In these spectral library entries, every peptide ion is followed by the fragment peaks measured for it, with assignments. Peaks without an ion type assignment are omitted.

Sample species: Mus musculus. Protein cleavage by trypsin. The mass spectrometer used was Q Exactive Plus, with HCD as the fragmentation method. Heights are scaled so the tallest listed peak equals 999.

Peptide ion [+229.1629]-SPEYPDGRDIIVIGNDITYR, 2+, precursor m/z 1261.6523
112.087, int 85 = immonium R-NH3 / 136.075, int 197 = immonium Y / 158.092, int 161 = y1-NH3
175.119, int 871 = y1 / 199.107, int 53 = int PE-CO / 227.102, int 152 = int PE
230.170, int 756 = whole tag / 237.123, int 147 = int TY-CO / 265.118, int 79 = int TY
287.098, int 63 = int GND / 289.206, int 295 = a1 / 317.201, int 637 = b1
321.155, int 184 = y2-NH3 / 329.156, int 70 = int DGR / 338.181, int 145 = y2
390.165, int 65 = int PEY / 400.182, int 75 = int IGND / 422.202, int 85 = y3-NH3
439.229, int 121 = y3 / 515.301, int 117 = a3 / 543.296, int 427 = b3
552.313, int 999 = y4 / 667.339, int 63 = y5 / 678.364, int 146 = a4
706.359, int 249 = b4 / 802.938, int 314 = y14++ / 803.440, int 555 = y14++ isotope
838.402, int 116 = y7 / 918.438, int 460 = b6 / 951.486, int 86 = y8
986.001, int 64 = b16++ / 990.510, int 74 = y17++ / 1050.555, int 72 = y9
1051.557, int 75 = y9 isotope / 1246.585, int 85 = b9 / 1253.151, int 367 = prec-NH3++
1253.647, int 636 = prec-NH3++ isotope / 1276.723, int 133 = y11 / 1277.725, int 172 = y11 isotope
1587.852, int 62 = y14-NH3 / 1588.849, int 98 = y14-NH3 isotope / 1604.871, int 78 = y14
1605.874, int 135 = y14 isotope
Posterior probability: 0.99

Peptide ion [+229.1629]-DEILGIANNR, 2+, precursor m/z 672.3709
158.092, int 85 = y1-NH3 / 175.118, int 364 = y1 / 230.169, int 999 = whole tag
272.135, int 55 = y2-NH3 / 317.201, int 62 = a1 / 345.196, int 111 = b1
446.243, int 53 = a2 / 474.239, int 151 = b2 / 559.327, int 315 = a3
587.321, int 101 = b3 / 700.404, int 73 = b4 / 757.426, int 162 = b5
870.513, int 62 = b6 / 999.552, int 77 = y9
Posterior probability: 0.90

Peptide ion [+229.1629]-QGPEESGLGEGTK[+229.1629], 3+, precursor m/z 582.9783
102.055, int 361 = immonium E / 230.169, int 999 = whole tag / 258.669, int 119 = y3-H2O++
330.232, int 109 = a1 / 358.227, int 451 = b1 / 376.274, int 769 = y1
415.248, int 459 = b2 / 477.321, int 259 = y2 / 516.332, int 212 = y3-H2O
534.342, int 773 = y3 / 613.347, int 103 = a4 / 641.342, int 437 = b4
663.384, int 148 = y4 / 702.395, int 185 = y5-H2O / 720.405, int 497 = y5
742.387, int 83 = a5 / 770.377, int 192 = b5 / 857.415, int 148 = b6
886.442, int 84 = a7 / 896.424, int 144 = b7-H2O / 914.436, int 809 = b7
Posterior probability: 0.99

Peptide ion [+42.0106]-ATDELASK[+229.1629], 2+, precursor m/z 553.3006
102.055, int 60 = immonium E / 114.055, int 157 = b1 / 189.087, int 75 = int TD-CO
197.092, int 216 = b2-H2O / 199.071, int 138 = int TD-H2O / 215.103, int 93 = b2
217.082, int 607 = int TD / 227.066, int 15 = int DE-H2O / 230.170, int 279 = whole tag
245.077, int 414 = int DE / 312.119, int 559 = b3-H2O / 328.114, int 90 = int TDE-H2O
330.130, int 304 = b3 / 346.124, int 412 = int TDE / 358.162, int 39 = int DEL
376.276, int 473 = y1 / 431.177, int 15 = a4 / 441.162, int 221 = b4-H2O
445.297, int 16 = y2-H2O / 459.172, int 243 = b4 / 463.308, int 928 = y2
516.335, int 85 = y3-H2O / 534.345, int 999 = y3 / 572.257, int 37 = b5
647.430, int 265 = y4 / 758.462, int 26 = y5-H2O / 776.469, int 45 = y5
891.497, int 13 = y6
Posterior probability: 0.99